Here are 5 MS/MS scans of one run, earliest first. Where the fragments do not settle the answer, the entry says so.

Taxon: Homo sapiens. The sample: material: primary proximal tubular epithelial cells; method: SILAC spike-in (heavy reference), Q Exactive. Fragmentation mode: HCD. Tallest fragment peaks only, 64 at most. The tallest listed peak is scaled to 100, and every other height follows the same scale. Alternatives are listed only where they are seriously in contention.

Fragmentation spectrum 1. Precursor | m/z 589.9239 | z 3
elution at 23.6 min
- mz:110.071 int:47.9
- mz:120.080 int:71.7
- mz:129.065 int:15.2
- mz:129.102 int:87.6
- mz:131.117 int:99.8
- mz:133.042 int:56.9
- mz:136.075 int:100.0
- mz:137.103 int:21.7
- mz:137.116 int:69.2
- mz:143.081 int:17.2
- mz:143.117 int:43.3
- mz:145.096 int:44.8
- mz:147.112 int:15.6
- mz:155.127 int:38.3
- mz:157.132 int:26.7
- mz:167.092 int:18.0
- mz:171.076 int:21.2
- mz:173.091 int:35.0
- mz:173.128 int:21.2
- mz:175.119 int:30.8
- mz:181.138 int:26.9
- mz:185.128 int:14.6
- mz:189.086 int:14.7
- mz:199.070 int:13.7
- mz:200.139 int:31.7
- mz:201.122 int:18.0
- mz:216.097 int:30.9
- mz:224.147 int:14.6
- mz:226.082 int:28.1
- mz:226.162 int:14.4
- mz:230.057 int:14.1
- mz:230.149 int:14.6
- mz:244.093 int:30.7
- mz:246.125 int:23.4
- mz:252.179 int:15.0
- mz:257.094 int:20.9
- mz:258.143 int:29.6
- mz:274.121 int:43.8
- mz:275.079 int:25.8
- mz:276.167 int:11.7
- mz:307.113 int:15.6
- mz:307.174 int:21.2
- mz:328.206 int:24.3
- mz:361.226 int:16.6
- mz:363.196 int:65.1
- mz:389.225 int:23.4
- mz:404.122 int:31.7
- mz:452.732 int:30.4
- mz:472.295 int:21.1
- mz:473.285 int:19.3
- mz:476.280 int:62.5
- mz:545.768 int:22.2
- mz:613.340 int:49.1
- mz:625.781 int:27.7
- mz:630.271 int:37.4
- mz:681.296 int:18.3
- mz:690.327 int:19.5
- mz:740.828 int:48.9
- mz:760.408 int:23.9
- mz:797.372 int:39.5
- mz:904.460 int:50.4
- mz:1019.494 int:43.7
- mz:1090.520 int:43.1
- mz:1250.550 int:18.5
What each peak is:
| m/z | ion |
|---|---|
| 175.119 | y1 +R |
| 276.167 | y2 +T |
| 363.196 | y3 +S |
| 476.280 | y4 +L |
| 613.340 | y5 +H |
| 307.174 | y5 2+ |
| 760.408 | y6 +F |
| 904.460 | y8 +GS |
| 452.732 | y8 2+ |
| 1019.494 | y9 +D |
| 1090.520 | y10 +A |
| 545.768 | y10 2+ |
| 1250.550 | y11 +C[+57.0215] |
| 625.781 | y11 2+ |
| 274.121 | b2 +LC[+57.0215] |
| 681.296 | y12-H2O 2+ |
| 246.125 | a2 |
| 244.093 | internal ADG |
| 404.122 | internal C[+57.0215]NE |
| 110.071 | H immonium |
| 120.080 | F immonium |
| 133.042 | C(cam) immonium |
Suggested sequence: LC[+57.0215]NEC[+57.0215]ADGSFHLSTR isolated at M+1, probability 85%
Modified residues: carbamidomethylation on C2 and carbamidomethylation on C5 | Monoisotopic mass: 1765.7512 Da | Matched intensity: 39%

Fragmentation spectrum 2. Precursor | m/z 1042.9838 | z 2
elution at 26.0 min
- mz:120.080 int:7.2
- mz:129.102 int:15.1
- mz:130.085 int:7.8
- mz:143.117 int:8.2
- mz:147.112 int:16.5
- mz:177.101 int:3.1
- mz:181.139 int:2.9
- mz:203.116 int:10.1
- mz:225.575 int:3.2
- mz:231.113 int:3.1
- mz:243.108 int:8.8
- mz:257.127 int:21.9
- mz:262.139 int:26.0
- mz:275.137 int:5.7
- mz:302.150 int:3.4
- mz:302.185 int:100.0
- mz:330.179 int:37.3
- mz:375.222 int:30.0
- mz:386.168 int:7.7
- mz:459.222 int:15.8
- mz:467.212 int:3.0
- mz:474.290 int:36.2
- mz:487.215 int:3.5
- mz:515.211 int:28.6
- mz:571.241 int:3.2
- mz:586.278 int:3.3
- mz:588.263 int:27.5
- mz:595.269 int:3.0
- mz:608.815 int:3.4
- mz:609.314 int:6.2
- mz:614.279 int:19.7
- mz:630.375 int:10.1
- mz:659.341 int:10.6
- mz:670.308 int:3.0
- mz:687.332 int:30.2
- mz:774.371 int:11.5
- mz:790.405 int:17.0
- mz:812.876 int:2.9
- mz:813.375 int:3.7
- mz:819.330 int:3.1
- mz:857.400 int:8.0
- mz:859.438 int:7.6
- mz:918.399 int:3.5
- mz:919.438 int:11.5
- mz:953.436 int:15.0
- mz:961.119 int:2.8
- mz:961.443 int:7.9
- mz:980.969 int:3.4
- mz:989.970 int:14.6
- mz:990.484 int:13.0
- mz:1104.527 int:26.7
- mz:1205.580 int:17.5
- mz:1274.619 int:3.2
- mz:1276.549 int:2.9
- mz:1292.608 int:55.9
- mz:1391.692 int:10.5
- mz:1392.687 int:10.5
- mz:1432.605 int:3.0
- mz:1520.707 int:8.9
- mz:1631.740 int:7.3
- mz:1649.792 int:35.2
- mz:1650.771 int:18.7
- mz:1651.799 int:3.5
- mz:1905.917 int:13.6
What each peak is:
| m/z | ion |
|---|---|
| 147.112 | y1 +K |
| 262.139 | y2 +D |
| 375.222 | y3 +L |
| 474.290 | y4 +V |
| 630.375 | y6 +GV |
| 790.405 | y7 +C[+57.0215] |
| 919.438 | y8 +E |
| 1104.527 | y10 +GQ |
| 1205.580 | y11 +T |
| 1292.608 | y12 +S |
| 1391.692 | y13 +V |
| 1520.707 | y14 +E |
| 129.102 | y1-H2O |
| 130.085 | y1-NH3 |
| 1274.619 | y12-H2O |
| 687.332 | y13-H2O 2+ |
| 1631.740 | y15-H2O |
| 120.080 | F immonium |
| 1392.687 | y13 13C |
Suggested sequence: [+42.0106]-M[+15.9949]FVEEVSTGQEC[+57.0215]GVVLDK, probability 99%
Modified residues: acetylation on the N-terminus, oxidation on M1 and carbamidomethylation on C12 | Monoisotopic mass: 2083.9442 Da | Matched intensity: 40%

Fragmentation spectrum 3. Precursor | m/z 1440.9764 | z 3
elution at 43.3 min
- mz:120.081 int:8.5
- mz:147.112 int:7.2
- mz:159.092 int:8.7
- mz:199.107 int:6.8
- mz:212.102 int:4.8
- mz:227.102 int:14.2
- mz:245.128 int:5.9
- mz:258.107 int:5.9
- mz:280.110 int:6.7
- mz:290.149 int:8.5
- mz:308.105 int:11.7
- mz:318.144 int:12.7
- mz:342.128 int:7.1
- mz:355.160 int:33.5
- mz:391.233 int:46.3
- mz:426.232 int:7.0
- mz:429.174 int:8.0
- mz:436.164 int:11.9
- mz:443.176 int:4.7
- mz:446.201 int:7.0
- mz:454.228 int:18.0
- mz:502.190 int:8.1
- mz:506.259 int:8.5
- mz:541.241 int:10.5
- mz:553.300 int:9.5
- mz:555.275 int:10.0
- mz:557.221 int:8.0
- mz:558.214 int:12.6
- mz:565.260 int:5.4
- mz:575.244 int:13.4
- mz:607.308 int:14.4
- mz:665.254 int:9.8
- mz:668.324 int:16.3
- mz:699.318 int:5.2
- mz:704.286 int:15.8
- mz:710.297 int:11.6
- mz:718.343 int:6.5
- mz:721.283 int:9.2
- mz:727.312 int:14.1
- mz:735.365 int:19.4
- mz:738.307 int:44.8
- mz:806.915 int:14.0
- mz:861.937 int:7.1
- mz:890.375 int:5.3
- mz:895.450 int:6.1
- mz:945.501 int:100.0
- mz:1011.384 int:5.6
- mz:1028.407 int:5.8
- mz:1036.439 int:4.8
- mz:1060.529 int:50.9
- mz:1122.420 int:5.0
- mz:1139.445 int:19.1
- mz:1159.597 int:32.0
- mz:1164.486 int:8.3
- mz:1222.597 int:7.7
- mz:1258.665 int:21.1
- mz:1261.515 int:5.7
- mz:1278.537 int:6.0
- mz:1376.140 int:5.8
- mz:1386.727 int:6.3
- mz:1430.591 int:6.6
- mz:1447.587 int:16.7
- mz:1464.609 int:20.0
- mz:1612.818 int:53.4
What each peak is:
| m/z | ion |
|---|---|
| 147.112 | y1 +K |
| 391.233 | y3 +PF |
| 506.259 | y4 +D |
| 607.308 | y5 +T |
| 735.365 | y6 +Q |
| 945.501 | y8 +PI |
| 1060.529 | y9 +D |
| 1159.597 | y10 +V |
| 1258.665 | y11 +V |
| 1386.727 | y12 +Q |
| 1612.818 | y14 +PE |
| 806.915 | y14 2+ |
| 1376.140 | y23 2+ |
| 718.343 | y6-NH3 |
| 861.937 | y15-H2O 2+ |
| 199.107 | internal PE-CO |
| 212.102 | internal PN |
| 227.102 | internal PE |
| 245.128 | internal PF |
| 258.107 | internal QE |
| 280.110 | internal FC[+57.0215]-CO |
| 308.105 | internal FC[+57.0215] |
| 342.128 | internal PED |
| 355.160 | internal QPE |
| 436.164 | internal C[+57.0215]FQ |
| 443.176 | internal PEDT |
| 454.228 | internal PEQV |
| 553.300 | internal PEQVV |
| 555.275 | internal PIQTD |
| 557.221 | internal PEDTN |
| 668.324 | internal PEQVVD |
| 704.286 | internal PEDTNF |
| 727.312 | internal PNSQNW |
| 120.081 | F immonium |
| 159.092 | W immonium |
Suggested sequence: [+42.0106]-M[+15.9949]AYQEYPNSQNWPEDTNFC[+57.0215]FQPEQVVDPIQTDPFK, probability 65%; or [+42.0106]-MAYQEYPNSQNW[+15.9949]PEDTNFC[+57.0215]FQPEQVVDPIQTDPFK, probability 20%

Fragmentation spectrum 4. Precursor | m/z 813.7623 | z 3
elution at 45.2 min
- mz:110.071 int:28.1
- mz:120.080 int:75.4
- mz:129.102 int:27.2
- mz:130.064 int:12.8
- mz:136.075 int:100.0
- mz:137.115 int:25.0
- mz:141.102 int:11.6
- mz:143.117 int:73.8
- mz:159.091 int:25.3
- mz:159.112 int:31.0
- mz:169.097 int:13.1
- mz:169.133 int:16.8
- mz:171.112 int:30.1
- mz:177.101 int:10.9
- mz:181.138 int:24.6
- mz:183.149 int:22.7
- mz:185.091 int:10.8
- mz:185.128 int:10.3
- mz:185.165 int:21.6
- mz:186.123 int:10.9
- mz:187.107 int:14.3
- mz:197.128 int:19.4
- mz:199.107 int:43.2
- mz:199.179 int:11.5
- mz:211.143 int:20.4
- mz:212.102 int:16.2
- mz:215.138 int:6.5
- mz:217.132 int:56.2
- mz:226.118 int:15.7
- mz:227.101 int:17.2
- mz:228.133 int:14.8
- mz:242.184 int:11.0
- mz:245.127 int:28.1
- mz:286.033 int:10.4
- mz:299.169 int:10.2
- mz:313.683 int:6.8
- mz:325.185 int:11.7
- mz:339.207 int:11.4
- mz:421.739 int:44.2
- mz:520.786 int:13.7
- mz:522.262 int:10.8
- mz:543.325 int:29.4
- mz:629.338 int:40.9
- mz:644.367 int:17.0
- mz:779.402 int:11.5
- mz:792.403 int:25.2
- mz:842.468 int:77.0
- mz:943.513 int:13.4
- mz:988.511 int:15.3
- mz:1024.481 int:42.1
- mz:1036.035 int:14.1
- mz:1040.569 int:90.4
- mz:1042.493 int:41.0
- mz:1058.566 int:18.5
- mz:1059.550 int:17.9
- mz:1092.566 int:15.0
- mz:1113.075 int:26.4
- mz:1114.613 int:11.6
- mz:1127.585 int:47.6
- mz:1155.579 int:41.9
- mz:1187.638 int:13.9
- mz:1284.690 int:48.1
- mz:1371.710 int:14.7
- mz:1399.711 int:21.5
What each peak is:
| m/z | ion |
|---|---|
| 543.325 | y5 |
| 644.367 | y6 +T |
| 842.468 | y8 +PT |
| 421.739 | y8 2+ |
| 943.513 | y9 +T |
| 1040.569 | y10 +P |
| 520.786 | y10 2+ |
| 1187.638 | y11 +F |
| 1284.690 | y12 +P |
| 629.338 | b5 |
| 792.403 | b6 +Y |
| 1042.493 | b8 +YS |
| 1155.579 | b9 +I |
| 1399.711 | b11 +PF |
| 313.683 | y6-H2O 2+ |
| 1059.550 | y19-H2O 2+ |
| 1024.481 | b8-H2O |
| 1127.585 | a9 |
| 1371.710 | a11 |
| 171.112 | internal PT-CO |
| 183.149 | internal PL-CO |
| 197.128 | internal LT-H2O |
| 199.107 | internal PT |
| 211.143 | internal PL |
| 215.138 | internal LT |
| 217.132 | internal FP-CO |
| 245.127 | internal FP |
| 120.080 | F immonium |
| 136.075 | Y immonium |
Suggested sequence: RFPLDYYSIPFPTPTTPLTGR, probability 99%
Modified residues: none | Monoisotopic mass: 2438.2634 Da | Matched intensity: 63%

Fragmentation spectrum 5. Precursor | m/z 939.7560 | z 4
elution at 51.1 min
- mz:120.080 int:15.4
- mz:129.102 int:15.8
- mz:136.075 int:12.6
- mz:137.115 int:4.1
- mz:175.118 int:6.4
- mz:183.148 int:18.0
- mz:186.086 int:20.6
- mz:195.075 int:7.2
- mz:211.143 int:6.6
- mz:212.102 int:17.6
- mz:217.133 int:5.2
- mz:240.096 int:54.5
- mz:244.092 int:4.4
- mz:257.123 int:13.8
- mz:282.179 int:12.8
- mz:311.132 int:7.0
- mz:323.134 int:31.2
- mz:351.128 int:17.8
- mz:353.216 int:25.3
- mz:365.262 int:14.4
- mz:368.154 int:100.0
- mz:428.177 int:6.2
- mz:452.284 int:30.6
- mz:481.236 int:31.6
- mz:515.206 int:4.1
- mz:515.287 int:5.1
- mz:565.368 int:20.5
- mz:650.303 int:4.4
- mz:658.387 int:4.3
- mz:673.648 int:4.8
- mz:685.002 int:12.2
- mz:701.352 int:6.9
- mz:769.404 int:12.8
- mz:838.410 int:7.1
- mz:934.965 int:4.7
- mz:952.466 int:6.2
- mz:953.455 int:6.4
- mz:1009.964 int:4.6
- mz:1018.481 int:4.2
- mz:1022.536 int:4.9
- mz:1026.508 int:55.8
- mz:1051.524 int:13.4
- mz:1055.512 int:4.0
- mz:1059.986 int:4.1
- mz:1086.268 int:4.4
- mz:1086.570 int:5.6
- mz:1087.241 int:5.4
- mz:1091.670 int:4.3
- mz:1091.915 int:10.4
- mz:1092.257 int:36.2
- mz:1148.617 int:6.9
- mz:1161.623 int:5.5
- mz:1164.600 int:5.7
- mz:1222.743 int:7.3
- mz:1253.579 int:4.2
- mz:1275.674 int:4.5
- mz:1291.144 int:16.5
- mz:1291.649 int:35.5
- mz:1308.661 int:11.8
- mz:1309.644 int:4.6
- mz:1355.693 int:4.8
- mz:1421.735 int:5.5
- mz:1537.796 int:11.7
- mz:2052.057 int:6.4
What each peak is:
| m/z | ion |
|---|---|
| 175.118 | y1 +R |
| 515.287 | y5 |
| 701.352 | y7 +GE |
| 838.410 | y8 +H |
| 952.466 | y9 +N |
| 1051.524 | y10 +V |
| 1164.600 | y11 +L |
| 1537.796 | y14 +PLY |
| 769.404 | y14 2+ |
| 1026.508 | y19 2+ |
| 1291.144 | y24 2+ |
| 1091.915 | y31 3+ |
| 1161.623 | b33 3+ |
| 1309.644 | y12-H2O |
| 282.179 | internal PLA |
| 353.216 | internal PLAA |
| 428.177 | internal PSNE |
| 452.284 | internal QIPL |
| 515.206 | internal PSNES |
| 565.368 | internal PLAAVI |
| 120.080 | F immonium |
| 136.075 | Y immonium |
| 1092.257 | y31 3+ 13C |
| 1291.649 | y24 2+ 13C |
Suggested sequence: [+42.0106]-QAQIPLAAVIKPFATIPSNESPLYLVNHGESGPVR, probability 90%
Modified residues: acetylation on the N-terminus | Monoisotopic mass: 3755.0046 Da | Matched intensity: 42%